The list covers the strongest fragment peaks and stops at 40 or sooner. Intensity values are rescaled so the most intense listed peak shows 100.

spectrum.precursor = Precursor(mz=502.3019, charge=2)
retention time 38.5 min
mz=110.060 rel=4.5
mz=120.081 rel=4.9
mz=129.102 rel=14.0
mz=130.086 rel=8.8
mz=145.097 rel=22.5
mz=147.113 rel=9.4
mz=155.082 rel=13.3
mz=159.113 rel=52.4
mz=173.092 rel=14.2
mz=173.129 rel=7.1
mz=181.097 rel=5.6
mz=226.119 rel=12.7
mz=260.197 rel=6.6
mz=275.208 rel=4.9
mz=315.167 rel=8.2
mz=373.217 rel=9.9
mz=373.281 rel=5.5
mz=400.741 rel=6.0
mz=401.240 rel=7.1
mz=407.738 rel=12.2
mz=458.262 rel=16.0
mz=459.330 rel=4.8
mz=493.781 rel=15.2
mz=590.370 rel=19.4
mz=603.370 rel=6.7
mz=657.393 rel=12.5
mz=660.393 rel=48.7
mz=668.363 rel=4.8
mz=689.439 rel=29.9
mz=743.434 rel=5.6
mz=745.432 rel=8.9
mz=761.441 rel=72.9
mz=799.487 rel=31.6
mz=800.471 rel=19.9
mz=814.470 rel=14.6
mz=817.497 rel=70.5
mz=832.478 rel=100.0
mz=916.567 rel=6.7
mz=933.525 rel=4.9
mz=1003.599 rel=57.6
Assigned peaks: 147.113 is y1, 275.208 is y2, 459.330 is y4, 590.370 is y5, 689.439 is y6, 817.497 is y7, 916.567 is y8, 315.167 is b3, 129.102 is y1-H2O, 130.086 is y1-NH3, 800.471 is y7-NH3, 400.741 is y7-NH3^2, 159.113 is a2, 1003.599 is prec
ID: SVQVMALKK
Certainty: 99%
Formula: C44H82N12O12S | Theoretical neutral mass: 1002.5896 Da | Precursor error: -0.3 ppm | Cleavages seen: 7 of 8 | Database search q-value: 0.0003 | Source protein: Transportin-3 (TNPO3, Q9Y5L0) | Position in protein: 586-594 | Precursor neutral mass: 1002.589 Da | Stretches of unproven order: A6-L7

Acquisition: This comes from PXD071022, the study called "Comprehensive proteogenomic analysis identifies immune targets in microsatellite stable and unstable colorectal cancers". Sample species: Homo sapiens. The sample: material: primary tumor tissue (colon); clinical group: colorectal adenocarcinoma; extract: HLA class I peptides (W6/32 immunoprecipitation). The samples were not digested with a protease. MS used: Orbitrap Ascend.